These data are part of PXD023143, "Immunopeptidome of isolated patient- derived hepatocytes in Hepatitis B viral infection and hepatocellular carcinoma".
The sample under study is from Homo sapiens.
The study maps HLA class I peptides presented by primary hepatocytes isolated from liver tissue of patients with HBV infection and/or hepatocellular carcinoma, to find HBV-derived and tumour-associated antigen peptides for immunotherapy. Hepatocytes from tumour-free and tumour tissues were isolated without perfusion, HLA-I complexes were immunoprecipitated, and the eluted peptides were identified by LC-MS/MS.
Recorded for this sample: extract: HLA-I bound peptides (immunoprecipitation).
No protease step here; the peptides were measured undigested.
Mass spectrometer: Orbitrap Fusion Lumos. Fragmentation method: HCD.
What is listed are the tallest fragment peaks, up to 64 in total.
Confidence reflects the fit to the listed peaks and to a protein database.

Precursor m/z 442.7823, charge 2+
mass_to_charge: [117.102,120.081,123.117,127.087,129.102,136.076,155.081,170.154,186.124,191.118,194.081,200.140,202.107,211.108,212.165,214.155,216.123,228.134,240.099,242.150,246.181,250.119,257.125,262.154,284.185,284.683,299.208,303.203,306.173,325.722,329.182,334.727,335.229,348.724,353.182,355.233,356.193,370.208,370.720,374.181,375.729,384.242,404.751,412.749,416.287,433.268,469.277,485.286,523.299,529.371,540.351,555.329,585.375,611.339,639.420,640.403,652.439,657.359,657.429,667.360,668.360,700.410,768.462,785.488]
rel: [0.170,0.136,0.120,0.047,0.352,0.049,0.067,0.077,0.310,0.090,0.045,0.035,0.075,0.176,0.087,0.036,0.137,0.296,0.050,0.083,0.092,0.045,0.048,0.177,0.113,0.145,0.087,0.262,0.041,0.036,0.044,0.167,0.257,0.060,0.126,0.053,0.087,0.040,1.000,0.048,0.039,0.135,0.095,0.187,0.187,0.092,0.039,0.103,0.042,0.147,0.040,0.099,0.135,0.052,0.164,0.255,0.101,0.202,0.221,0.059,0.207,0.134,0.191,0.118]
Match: VQQLLGKV (very strong, 99%)
Chemical formula: C40H73N11O11
Monoisotopic mass: 883.5491 Da
Intensity explained: 29%
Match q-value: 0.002
From protein: Nucleolar complex protein 2 homolog (NOC2L, Q9Y3T9)
Location: 570-577
Protein's organism: Homo sapiens
Order not shown by the fragments: none
Identified fragments:
* 200.14 = a2
* 211.11 = b2-NH3
* 228.13 = b2
* 246.18 = y2
* 299.21 = int LGK
* 303.20 = y3
* 355.23 = int QLL
* 356.19 = b3
* 370.21 = int QQL
* 375.73 = b7-NH3 2+
* 384.24 = b7 2+
* 416.29 = y4
* 469.28 = b4
* 529.37 = y5
* 640.40 = y6-NH3
* 657.43 = y6
* 768.46 = y7-NH3
* 785.49 = y7